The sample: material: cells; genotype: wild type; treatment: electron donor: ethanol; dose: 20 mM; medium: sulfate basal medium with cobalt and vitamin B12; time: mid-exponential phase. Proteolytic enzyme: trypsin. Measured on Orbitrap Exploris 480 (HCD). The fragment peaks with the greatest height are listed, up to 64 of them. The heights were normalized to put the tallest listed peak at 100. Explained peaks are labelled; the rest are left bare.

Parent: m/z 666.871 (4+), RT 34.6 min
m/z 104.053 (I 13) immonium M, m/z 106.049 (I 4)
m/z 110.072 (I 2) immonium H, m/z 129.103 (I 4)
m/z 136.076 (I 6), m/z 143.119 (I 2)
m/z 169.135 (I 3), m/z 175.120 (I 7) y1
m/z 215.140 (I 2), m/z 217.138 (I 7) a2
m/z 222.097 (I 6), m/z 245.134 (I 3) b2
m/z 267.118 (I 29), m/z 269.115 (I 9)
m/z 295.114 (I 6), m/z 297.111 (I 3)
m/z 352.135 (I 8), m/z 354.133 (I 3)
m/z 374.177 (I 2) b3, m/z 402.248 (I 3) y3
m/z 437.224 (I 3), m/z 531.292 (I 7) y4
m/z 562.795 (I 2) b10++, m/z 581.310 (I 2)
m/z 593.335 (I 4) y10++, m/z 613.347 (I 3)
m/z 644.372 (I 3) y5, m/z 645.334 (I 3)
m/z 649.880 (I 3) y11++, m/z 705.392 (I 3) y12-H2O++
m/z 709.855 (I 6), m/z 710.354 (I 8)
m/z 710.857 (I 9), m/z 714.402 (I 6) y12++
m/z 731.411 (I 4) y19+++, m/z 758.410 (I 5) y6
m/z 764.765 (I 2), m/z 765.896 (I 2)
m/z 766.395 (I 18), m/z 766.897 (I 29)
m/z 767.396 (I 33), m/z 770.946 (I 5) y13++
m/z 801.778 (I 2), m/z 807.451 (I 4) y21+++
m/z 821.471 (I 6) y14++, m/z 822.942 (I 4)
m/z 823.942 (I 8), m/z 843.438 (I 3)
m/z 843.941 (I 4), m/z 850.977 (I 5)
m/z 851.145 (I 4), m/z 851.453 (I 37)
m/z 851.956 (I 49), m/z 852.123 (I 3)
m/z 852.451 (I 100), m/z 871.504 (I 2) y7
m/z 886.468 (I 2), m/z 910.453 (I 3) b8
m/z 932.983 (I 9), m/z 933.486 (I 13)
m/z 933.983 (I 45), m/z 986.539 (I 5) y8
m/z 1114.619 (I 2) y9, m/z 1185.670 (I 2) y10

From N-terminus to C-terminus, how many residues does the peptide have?
Length: 23 residues.

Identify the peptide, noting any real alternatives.
IMEVHGDKITIEIAKDLNIEINR
Confidence: very strong, 99%

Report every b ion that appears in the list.
b2, b3, b8 and b10.